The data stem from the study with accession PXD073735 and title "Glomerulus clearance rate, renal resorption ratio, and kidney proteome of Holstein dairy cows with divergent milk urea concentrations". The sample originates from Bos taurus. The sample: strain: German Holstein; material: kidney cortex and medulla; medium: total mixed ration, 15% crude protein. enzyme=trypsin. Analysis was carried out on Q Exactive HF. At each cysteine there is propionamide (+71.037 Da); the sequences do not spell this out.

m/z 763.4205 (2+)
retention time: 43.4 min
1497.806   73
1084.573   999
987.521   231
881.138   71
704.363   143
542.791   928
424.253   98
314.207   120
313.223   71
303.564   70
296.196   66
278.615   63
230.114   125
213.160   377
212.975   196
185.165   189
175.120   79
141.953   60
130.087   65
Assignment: VLTQPPSVSGSLGQR - 0.90
Monoisotopic mass: 1524.8260 Da; Error: +0.3 ppm; Matched intensity: 83%; Backbone bonds with an ion: 6 of 14; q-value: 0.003; Termini: one end was not made by the enzyme; Residues the ladder does not order: V1-L2, P6-V8, S9-Q14
Peaks accounted for: 1084.573 [y11] | 542.791 [y11^2+] | 213.160 [b2] | 987.521 [y10] | 185.165 [a2] | 704.363 [y7] | 230.114 [internal TQ] | 314.207 [b3] | 424.253 [b4-H2O] | 175.120 [y1] | 296.196 [b3-H2O]